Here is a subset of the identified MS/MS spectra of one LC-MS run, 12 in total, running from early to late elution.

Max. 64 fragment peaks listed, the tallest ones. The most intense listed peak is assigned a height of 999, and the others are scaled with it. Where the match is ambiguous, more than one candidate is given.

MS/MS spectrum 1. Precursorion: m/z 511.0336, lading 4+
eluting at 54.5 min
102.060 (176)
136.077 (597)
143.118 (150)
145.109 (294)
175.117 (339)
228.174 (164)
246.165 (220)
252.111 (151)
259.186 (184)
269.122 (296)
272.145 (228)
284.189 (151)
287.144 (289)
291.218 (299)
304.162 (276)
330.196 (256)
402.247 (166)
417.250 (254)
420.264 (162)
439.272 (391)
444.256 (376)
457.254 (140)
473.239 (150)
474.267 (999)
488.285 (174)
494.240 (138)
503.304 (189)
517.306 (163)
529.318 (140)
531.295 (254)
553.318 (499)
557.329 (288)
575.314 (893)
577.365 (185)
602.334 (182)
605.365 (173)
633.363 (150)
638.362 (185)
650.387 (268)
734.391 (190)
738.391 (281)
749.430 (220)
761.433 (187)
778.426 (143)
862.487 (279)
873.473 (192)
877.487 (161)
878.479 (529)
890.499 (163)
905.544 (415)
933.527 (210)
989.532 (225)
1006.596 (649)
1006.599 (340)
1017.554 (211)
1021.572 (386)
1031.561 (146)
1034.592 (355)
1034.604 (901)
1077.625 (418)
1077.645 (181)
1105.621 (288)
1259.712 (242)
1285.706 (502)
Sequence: (+144.10)-RAFGGK(+144.10)EAPTYTGIER
Confidence: 99%
Elemental formula: C85[13C]6H145N25[15N]2O26
Monoisotopic mass: 2040.0996 Da
Fragment matches:
- immonium Y, 136.08
- cleaved tag, 145.11
- y1, 175.12
- y2, 304.16
- y3, 417.25
- y4, 474.27
- b8^2, 553.32
- y5, 575.31
- a5, 605.37
- b5, 633.36
- y6, 738.39
- b6, 905.54
- a7, 1006.60
- b7-NH3, 1017.55
- b7, 1034.60
- a8, 1077.65
- b8, 1105.62
- b10-H2O, 1285.71

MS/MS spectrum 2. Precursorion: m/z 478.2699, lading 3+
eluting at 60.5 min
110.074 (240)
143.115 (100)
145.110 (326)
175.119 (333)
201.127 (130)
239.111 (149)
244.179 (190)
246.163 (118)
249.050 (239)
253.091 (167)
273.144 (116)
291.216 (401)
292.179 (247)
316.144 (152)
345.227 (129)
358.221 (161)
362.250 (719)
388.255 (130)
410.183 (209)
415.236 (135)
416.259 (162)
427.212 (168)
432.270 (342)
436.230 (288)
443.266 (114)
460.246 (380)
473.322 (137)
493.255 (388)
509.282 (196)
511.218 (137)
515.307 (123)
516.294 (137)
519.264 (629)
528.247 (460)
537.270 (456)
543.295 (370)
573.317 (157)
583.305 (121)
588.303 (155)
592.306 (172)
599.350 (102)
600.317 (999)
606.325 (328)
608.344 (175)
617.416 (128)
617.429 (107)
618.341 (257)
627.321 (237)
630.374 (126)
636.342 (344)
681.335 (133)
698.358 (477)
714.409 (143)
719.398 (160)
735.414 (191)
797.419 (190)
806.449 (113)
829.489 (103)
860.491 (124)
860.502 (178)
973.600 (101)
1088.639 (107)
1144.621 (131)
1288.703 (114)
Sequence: (+144.10)-VNGQGIIEDAK(+144.10) isolated at M+1
Confidence: 90%
Elemental formula: C56[13C]6H106N16[15N]2O20
Monoisotopic mass: 1430.7973 Da
Fragment matches:
- cleaved tag, 145.11
- b1, 244.18
- y1, 291.22
- y2-NH3, 345.23
- b2, 358.22
- y2, 362.25
- b3, 415.24
- y3-NH3, 460.25
- y8^2, 509.28
- b4, 543.30
- b5-NH3, 583.31
- y4-H2O, 588.30
- b5, 600.32
- y4, 606.33
- y5, 719.40

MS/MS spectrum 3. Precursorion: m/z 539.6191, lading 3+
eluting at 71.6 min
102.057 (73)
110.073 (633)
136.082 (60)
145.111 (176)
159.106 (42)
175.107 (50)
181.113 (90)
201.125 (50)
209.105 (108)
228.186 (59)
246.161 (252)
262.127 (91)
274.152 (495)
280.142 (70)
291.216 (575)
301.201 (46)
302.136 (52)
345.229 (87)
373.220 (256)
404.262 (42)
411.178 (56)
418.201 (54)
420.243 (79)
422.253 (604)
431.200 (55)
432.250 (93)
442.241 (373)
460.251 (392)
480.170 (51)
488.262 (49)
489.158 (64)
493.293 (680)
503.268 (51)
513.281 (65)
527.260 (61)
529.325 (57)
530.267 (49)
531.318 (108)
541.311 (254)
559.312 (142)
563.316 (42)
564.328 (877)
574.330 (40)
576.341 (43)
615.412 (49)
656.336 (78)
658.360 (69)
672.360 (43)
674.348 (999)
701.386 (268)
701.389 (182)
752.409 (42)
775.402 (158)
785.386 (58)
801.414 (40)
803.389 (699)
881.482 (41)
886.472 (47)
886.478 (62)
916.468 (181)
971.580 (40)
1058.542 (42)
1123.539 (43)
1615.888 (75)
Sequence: (+144.10)-EVSVDEIHAAMK(+144.10)
Confidence: 99%
Elemental formula: C64[13C]6H117N17[15N]2O22S
Monoisotopic mass: 1615.8483 Da
Fragment matches:
- immonium H, 110.07
- cleaved tag, 145.11
- internal HA, 209.11
- a1, 246.16
- b1, 274.15
- internal HAA, 280.14
- y1, 291.22
- internal SVD, 302.14
- a2, 345.23
- b2, 373.22
- internal HAAM, 411.18
- y2, 422.25
- b3-H2O, 442.24
- b3, 460.25
- y3, 493.29
- b4-H2O, 541.31
- y4, 564.33
- b5-H2O, 656.34
- y11^2, 672.36
- b5, 674.35
- y5, 701.39
- b6-H2O, 785.39
- b6, 803.39
- b7, 916.47
- y8, 1058.54

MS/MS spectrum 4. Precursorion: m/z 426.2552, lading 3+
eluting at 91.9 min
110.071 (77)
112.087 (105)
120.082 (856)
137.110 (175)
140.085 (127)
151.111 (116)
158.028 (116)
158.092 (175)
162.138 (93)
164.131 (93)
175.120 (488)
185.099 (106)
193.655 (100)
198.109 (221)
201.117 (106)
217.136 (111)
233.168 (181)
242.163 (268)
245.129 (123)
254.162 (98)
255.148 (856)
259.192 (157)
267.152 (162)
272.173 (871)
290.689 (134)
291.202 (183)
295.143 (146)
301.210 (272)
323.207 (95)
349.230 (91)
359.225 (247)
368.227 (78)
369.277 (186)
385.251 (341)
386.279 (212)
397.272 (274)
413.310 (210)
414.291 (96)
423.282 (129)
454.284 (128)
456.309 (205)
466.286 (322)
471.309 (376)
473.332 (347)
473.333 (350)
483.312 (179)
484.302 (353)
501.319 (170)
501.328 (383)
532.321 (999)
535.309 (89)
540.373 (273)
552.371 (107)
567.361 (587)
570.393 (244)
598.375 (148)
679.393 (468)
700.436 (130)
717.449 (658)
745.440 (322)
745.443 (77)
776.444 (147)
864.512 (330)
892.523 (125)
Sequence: (+144.10)-RISPFFIPR
Confidence: 99%
Elemental formula: C59[13C]3H97N16[15N]O12
Monoisotopic mass: 1275.7574 Da
Fragment matches:
- immonium R-NH3, 112.09
- immonium F, 120.08
- b1^2, 151.11
- y1-NH3, 158.09
- y1, 175.12
- b3-H2O^2, 242.16
- internal PF, 245.13
- y2-H2O, 254.16
- y2-NH3, 255.15
- internal FF-CO, 267.15
- y2, 272.17
- b4-H2O^2, 290.69
- internal FF, 295.14
- b1, 301.21
- y3-NH3, 368.23
- y3, 385.25
- b2-NH3, 397.27
- b2, 414.29
- a3, 473.33
- b3-H2O, 483.31
- b3-NH3, 484.30
- b3, 501.33
- y4, 532.32
- b4, 598.38
- y5, 679.39
- a5, 717.45
- b5, 745.44
- y6, 776.44
- b6, 892.52

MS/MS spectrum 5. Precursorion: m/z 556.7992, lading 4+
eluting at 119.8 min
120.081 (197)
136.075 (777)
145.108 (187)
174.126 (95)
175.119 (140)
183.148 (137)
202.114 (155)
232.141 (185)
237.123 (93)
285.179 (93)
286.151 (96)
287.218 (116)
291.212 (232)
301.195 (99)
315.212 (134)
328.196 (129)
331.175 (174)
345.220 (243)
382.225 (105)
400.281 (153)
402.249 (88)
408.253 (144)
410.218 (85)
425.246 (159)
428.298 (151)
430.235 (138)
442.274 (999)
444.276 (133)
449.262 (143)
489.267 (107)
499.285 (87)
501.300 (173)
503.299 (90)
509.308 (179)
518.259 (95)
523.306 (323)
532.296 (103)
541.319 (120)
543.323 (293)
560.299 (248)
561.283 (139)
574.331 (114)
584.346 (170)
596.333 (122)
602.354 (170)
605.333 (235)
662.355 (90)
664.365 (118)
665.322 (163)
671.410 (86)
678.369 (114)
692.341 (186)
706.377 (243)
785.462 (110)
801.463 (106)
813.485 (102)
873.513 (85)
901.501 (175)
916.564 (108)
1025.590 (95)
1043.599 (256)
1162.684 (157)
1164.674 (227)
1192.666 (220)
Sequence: (+144.10)-GLLDK(+144.10)TEFYYTYPIGR
Confidence: 99%
Elemental formula: C100[13C]6H158N22[15N]2O28
Monoisotopic mass: 2223.1819 Da
Fragment matches:
- immonium F, 120.08
- immonium Y, 136.08
- cleaved tag, 145.11
- y1, 175.12
- y2, 232.14
- a2, 287.22
- b2, 315.21
- y3-NH3, 328.20
- y3, 345.22
- y4-NH3, 425.25
- b3, 428.30
- y4, 442.27
- b7^2, 523.31
- b4, 543.32
- y12^3, 561.28
- internal LDK(+144.10)T, 602.35
- y5, 605.33
- b9^2, 678.37
- y6, 706.38
- b6, 916.56
- a8, 1164.67
- b8, 1192.67

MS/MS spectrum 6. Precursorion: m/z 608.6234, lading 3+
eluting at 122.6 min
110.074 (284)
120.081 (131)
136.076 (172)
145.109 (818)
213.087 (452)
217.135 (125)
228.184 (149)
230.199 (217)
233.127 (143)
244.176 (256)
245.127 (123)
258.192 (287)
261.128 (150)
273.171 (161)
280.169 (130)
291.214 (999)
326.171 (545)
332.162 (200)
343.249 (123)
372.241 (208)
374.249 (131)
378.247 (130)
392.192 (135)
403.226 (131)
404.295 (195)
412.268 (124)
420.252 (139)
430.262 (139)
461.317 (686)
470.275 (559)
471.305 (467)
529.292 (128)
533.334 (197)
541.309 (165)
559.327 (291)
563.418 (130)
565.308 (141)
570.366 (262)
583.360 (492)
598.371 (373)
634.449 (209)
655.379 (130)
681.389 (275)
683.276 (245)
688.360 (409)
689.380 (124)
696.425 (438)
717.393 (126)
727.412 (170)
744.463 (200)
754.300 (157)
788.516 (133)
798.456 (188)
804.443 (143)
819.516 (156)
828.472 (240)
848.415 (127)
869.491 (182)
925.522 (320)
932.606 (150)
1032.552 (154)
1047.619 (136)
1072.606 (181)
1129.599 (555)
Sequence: (+144.10)-QVVVLGGGDTAMDC(+45.99)LR
Confidence: 90%
Elemental formula: C72[13C]3H130N21[15N]O24S3
Monoisotopic mass: 1822.8861 Da
Fragment matches:
- cleaved tag, 145.11
- b1, 273.17
- b2, 372.24
- b3, 471.31
- b4, 570.37
- y5, 683.28
- y6, 754.30

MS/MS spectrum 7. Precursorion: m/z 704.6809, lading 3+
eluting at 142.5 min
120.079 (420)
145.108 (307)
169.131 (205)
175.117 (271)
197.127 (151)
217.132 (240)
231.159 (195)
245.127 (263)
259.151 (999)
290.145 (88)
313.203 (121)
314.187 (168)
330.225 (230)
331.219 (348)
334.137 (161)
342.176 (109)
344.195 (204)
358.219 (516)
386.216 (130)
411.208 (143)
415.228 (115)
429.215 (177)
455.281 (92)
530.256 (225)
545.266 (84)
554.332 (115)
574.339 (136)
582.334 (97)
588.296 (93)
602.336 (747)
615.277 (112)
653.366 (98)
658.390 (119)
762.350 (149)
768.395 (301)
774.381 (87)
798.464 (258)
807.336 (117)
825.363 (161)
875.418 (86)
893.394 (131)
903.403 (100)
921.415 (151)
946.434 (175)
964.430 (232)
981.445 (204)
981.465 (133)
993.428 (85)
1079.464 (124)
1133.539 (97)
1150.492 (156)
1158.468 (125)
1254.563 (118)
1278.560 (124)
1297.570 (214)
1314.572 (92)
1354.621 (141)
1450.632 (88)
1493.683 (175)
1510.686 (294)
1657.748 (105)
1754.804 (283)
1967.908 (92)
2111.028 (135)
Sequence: (+144.10)-NVPFPVFADAMFADDRR
Confidence: 99%
Elemental formula: C93[13C]3H142N25[15N]O26S
Monoisotopic mass: 2111.0380 Da
Fragment matches:
- immonium F, 120.08
- cleaved tag, 145.11
- internal VP-CO, 169.13
- y1, 175.12
- internal VP, 197.13
- internal PF-CO, 217.13
- a1, 231.16
- internal PF, 245.13
- b1, 259.15
- y2-NH3, 314.19
- a2, 330.23
- y2, 331.22
- internal FAD, 334.14
- internal PFP, 342.18
- internal VPF, 344.20
- b2, 358.22
- internal PVFA, 415.23
- y3-NH3, 429.22
- b3, 455.28
- internal PVFAD, 530.26
- a4, 574.34
- b4, 602.34
- y5-NH3, 615.28
- y6-NH3, 762.35
- b6, 798.46
- y7-NH3, 893.39
- y8-NH3, 964.43
- y8, 981.47
- y9-NH3, 1079.46
- y10-NH3, 1150.49
- y11-NH3, 1297.57
- y11, 1314.57
- y13-NH3, 1493.68
- y13, 1510.69
- y14, 1657.75
- y15, 1754.80

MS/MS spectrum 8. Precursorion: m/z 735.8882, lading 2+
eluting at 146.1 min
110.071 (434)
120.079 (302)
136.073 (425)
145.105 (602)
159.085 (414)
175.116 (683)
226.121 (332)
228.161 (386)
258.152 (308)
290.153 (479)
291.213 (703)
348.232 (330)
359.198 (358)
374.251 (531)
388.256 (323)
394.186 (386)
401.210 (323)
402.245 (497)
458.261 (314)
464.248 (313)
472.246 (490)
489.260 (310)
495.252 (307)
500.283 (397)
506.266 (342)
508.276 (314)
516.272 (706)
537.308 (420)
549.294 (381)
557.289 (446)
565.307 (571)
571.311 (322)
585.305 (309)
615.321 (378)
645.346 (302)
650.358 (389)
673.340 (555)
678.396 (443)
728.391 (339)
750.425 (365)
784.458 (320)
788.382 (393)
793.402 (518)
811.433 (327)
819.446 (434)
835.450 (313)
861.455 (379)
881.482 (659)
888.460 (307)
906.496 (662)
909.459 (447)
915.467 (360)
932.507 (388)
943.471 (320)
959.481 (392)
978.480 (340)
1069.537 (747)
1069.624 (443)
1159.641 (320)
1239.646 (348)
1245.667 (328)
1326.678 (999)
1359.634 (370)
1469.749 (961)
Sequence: (+144.10)-SGLYIIC(+45.99)LSGVR
Confidence: 90%
Elemental formula: C62[13C]3H111N16[15N]O17S2
Monoisotopic mass: 1469.7856 Da
Fragment matches:
- immonium Y, 136.07
- y1, 175.12
- a3, 374.25
- y4-NH3, 401.21
- b3, 402.25
- a4, 537.31
- b4, 565.31
- b5, 678.40
- y7, 793.40
- y8-H2O, 888.46
- y8, 906.50
- y9, 1069.54
- y11, 1239.65

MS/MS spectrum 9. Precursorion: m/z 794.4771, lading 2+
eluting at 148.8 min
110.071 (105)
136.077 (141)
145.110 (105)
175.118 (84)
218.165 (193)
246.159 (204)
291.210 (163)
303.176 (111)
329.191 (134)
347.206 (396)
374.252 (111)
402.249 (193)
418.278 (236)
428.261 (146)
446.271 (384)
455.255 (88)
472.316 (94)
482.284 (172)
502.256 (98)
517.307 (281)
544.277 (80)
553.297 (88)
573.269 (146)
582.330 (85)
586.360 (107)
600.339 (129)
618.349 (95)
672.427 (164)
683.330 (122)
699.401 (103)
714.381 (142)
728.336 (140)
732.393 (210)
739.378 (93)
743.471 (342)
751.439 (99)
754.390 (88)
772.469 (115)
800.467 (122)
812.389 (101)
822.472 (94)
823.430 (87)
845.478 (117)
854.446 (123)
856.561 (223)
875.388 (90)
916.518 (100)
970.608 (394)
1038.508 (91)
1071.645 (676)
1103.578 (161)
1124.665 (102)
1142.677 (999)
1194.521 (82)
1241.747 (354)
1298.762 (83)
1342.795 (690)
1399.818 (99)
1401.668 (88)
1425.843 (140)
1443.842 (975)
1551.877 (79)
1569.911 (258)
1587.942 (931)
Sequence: (+144.10)-TTVATNLASLLALR
Confidence: 99%
Elemental formula: C67[13C]3H126N19[15N]O21
Monoisotopic mass: 1586.9477 Da
Fragment matches:
- cleaved tag, 145.11
- y1, 175.12
- b1, 246.16
- b2-H2O, 329.19
- b2, 347.21
- a3, 418.28
- b3-H2O, 428.26
- b3, 446.27
- y4, 472.32
- b4, 517.31
- b5-H2O, 600.34
- b5, 618.35
- y6, 672.43
- b6-H2O, 714.38
- b6, 732.39
- y7, 743.47
- b7, 845.48
- y8, 856.56
- b8, 916.52
- y9, 970.61
- y10, 1071.65
- y11-H2O, 1124.67
- y11, 1142.68
- y12, 1241.75
- y13, 1342.80
- precursor, 1587.94

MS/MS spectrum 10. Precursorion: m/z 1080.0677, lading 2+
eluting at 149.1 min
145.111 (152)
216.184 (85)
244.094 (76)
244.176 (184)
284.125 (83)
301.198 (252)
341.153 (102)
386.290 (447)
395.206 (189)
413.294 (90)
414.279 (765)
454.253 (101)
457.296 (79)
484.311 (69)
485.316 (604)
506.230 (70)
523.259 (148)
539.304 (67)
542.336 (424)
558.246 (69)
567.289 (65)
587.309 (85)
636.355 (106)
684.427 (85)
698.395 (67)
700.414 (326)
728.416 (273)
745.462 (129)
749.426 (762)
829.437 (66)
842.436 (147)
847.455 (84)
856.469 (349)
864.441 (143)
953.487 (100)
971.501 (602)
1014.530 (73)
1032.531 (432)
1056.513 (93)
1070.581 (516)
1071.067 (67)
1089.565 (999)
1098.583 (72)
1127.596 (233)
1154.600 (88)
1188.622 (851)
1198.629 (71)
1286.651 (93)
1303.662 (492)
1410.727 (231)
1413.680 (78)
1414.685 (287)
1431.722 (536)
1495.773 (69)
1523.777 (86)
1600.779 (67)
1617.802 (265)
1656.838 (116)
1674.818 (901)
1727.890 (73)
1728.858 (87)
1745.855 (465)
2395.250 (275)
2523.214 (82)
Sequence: (+144.10)-VGIAGWQDVGPADLLQYGR
Confidence: 99%
Elemental formula: C95[13C]3H151N26[15N]O28
Monoisotopic mass: 2158.1293 Da
Fragment matches:
- a1, 216.18
- internal QD, 244.09
- b1, 244.18
- internal PAD, 284.13
- b2, 301.20
- a3, 386.29
- y3, 395.21
- b3, 414.28
- b4, 485.32
- y4-NH3, 506.23
- y4, 523.26
- b5, 542.34
- y5, 636.36
- b6, 728.42
- y6, 749.43
- b7, 856.47
- y7, 864.44
- b8-H2O, 953.49
- b8, 971.50
- y9-H2O, 1014.53
- y9, 1032.53
- b9, 1070.58
- precursor-H2O^2, 1071.07
- y10, 1089.57
- b10, 1127.60
- y11, 1188.62
- y12-NH3, 1286.65
- y12, 1303.66
- b13, 1410.73
- y13-H2O, 1413.68
- y13-NH3, 1414.69
- y13, 1431.72
- b14, 1523.78
- y14-NH3, 1600.78
- y14, 1617.80
- y15-H2O, 1656.84
- y15, 1674.82
- y16-NH3, 1728.86
- y16, 1745.86

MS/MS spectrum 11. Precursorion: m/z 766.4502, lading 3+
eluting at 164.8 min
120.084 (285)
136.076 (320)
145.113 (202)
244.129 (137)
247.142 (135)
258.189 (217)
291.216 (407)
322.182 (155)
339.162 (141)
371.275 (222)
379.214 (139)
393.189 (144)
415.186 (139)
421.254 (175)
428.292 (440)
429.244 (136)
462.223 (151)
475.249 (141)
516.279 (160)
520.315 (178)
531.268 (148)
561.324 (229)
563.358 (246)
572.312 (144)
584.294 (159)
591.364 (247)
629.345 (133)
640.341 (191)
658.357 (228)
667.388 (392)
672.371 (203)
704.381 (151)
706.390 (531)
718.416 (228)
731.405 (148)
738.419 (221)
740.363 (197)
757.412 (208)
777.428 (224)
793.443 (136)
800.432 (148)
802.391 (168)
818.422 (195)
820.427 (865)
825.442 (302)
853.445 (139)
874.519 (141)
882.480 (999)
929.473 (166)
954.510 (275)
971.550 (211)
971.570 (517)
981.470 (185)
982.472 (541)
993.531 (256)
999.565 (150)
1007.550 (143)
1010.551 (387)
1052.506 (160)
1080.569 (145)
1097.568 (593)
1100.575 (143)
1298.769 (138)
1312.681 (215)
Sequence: (+144.10)-RIEDVLETLLPPAHLLPAR
Confidence: 90%
Elemental formula: C102[13C]3H177N28[15N]O28
Monoisotopic mass: 2296.3389 Da
Fragment matches:
- b5^2, 379.21
- y8-NH3^2, 429.24
- b4-H2O, 640.34
- b4, 658.36
- b5, 757.41
- y8, 874.52
- a7, 971.55
- y9, 971.57
- b7, 999.57
- b8, 1100.58
- y12, 1298.77

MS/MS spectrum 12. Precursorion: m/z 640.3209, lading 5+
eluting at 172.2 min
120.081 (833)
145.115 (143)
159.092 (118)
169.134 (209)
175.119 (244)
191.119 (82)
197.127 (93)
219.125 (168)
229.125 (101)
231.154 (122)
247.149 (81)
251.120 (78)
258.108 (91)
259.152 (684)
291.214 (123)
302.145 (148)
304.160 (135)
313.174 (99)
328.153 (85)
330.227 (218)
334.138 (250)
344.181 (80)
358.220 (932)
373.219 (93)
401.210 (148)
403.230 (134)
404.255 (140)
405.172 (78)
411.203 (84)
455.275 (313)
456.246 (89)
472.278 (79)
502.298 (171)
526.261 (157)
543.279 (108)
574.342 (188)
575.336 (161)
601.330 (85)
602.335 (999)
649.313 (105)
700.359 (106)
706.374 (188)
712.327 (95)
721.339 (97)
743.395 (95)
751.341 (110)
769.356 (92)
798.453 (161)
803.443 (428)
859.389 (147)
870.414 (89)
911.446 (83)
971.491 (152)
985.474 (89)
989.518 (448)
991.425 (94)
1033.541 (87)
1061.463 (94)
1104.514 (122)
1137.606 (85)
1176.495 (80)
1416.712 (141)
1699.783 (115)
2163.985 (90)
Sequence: (+144.10)-NVPFPVFADAMFADDRRDWPGFVVER
Confidence: 90%
Elemental formula: C145[13C]3H213N38[15N]O39S
Monoisotopic mass: 3196.5675 Da
Fragment matches:
- immonium F, 120.08
- immonium W, 159.09
- internal VP-CO, 169.13
- y1, 175.12
- internal VP, 197.13
- a1, 231.15
- internal ADA, 258.11
- b1, 259.15
- y2, 304.16
- a2, 330.23
- internal FAD, 334.14
- b2, 358.22
- y3, 403.23
- b3, 455.28
- y4, 502.30
- a4, 574.34
- b4, 602.34
- y11-NH3^2, 700.36
- y6, 706.37
- b6, 798.45
- y7, 803.44
- y8-H2O, 971.49
- y8, 989.52
- y18-H2O, 2163.99

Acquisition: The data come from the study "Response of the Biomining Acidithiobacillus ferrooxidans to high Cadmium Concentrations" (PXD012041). The sample comes from Acidithiobacillus ferrooxidans ATCC 53993. Conditions of this sample: strain: ATCC 53993; material: cells; itraq mix: control (114), adapted to 100 mM CdSO4 (115), 60 min shock in 75 mM CdSO4 (116). Digested with trypsin. Which instrument? TripleTOF 5600.